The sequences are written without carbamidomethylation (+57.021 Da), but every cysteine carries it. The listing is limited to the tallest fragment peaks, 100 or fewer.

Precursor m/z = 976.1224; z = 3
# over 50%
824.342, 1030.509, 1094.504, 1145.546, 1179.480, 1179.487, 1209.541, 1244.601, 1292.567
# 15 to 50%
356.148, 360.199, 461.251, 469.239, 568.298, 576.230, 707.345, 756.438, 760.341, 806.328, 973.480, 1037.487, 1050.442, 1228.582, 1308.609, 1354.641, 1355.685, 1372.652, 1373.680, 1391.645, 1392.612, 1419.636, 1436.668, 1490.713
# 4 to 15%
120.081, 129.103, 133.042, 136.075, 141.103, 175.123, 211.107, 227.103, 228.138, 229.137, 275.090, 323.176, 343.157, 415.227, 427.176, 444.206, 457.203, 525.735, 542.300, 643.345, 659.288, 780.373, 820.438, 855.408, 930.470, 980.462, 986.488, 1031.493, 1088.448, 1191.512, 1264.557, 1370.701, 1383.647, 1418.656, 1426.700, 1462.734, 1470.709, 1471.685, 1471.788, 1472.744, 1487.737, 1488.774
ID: M[Oxidation]YAHGFTPEELVVQVDGGCLM[Oxidation]VTGQR (high, 99%)
Formula: C125H196N34O41S3
Error: -0.2 ppm
Intensity explained: 63%
Measured neutral mass: 2925.345 Da
Fragment ions:
mz,ion
120.081,imm(F)
136.075,imm(Y)
227.103,int(PE)
356.148,int(PEE)
360.199,y3
461.251,y4
542.300,y5-H2O
568.298,int(PEELV)
576.230,b5
707.345,y6
756.438,y7-CH4SO
760.341,b7-CH4SO
806.328,b7-H2O
820.438,y7
824.342,b7
930.470,y17-NH3^2
980.462,y8
1030.509,y10-CH4SO
1037.487,y9
1050.442,b9
1094.504,y10
1145.546,y11-CH4SO
1179.480,b10
1191.512,y11-H2O
1209.541,y11
1292.567,b11
1308.609,y12
1391.645,b12
1418.656,y13-H2O
1419.636,y13-NH3
1426.700,b13-CH4SO
1436.668,y13
1490.713,b13

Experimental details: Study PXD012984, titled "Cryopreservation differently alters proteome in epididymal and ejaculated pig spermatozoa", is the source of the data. Origin (species): Sus scrofa domesticus. Conditions of this sample: material: spermatozoa. Proteins were cut into peptides with trypsin. Run on TripleTOF 5600.